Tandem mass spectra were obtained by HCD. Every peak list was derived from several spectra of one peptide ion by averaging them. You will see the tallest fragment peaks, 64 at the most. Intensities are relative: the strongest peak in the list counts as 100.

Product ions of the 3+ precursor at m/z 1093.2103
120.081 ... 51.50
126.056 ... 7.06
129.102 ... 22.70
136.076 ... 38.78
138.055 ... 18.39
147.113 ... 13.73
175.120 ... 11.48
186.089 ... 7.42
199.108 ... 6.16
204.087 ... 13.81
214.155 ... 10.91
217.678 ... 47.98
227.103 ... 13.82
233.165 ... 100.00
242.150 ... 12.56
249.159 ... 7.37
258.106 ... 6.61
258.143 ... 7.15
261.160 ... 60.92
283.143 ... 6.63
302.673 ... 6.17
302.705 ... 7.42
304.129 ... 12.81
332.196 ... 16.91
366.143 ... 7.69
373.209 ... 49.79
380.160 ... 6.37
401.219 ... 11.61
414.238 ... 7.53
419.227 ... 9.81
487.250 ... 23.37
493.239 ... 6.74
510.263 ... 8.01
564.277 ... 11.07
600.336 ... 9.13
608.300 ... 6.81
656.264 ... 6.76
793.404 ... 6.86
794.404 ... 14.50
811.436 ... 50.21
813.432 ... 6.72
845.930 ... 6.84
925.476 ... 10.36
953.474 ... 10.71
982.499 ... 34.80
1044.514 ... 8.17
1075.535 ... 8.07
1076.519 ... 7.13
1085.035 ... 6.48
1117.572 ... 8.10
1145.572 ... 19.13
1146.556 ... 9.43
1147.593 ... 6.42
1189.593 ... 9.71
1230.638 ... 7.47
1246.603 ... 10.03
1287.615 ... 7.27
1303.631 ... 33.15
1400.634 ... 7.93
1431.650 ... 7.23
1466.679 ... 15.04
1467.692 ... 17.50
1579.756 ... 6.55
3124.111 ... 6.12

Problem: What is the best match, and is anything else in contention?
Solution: FIASYGTSYKAPNLGQLYGTYGNPNLNPEK 99%

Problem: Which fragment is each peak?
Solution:
| m/z | ion |
|---|---|
| 120.081 | imm(F) |
| 129.102 | y1-H2O |
| 136.076 | imm(Y) |
| 147.113 | y1 |
| 186.089 | internal-GQ |
| 199.108 | internal-PE-CO |
| 214.155 | internal-QL-CO |
| 227.103 | internal-PE |
| 233.165 | a2 |
| 242.150 | internal-QL |
| 258.143 | y2-H2O |
| 261.160 | b2 |
| 283.143 | internal-APN |
| 332.196 | b3 |
| 373.209 | y3 |
| 401.219 | b4-H2O |
| 419.227 | b4 |
| 487.250 | y4 |
| 510.263 | internal-PNLGQ |
| 564.277 | b5-H2O |
| 600.336 | y5 |
| 794.404 | y7-NH3 |
| 811.436 | y7 |
| 925.476 | y8 |
| 982.499 | y9 |
| 1145.572 | y10 |
| 1189.593 | b11 |
| 1246.603 | y11 |
| 1303.631 | y12 |
| 1466.679 | y13 |
| 1467.692 | y13 M+1 |
| 1579.756 | y14 |